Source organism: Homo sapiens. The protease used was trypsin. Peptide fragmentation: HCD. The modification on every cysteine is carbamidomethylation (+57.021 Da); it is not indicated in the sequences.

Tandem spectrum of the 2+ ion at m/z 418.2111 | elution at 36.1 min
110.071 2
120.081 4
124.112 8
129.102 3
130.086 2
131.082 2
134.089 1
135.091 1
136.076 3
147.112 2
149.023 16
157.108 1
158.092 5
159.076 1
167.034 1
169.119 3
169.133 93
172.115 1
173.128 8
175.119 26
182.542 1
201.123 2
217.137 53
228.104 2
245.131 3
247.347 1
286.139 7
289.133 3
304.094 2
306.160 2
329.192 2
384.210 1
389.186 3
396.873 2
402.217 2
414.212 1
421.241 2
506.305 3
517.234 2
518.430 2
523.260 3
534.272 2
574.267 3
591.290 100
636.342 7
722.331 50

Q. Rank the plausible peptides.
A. {"IMGDLMR": 0.99}

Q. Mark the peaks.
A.
157.108 → y1-H2O
158.092 → y1-NH3
175.119 → y1
217.137 → a2
245.131 → b2
286.139 → GDL internal
289.133 → y2-NH3
304.094 → MGD internal
306.160 → y2
402.217 → y3-NH3
534.272 → y4
574.267 → y5-NH3
591.290 → y5
722.331 → y6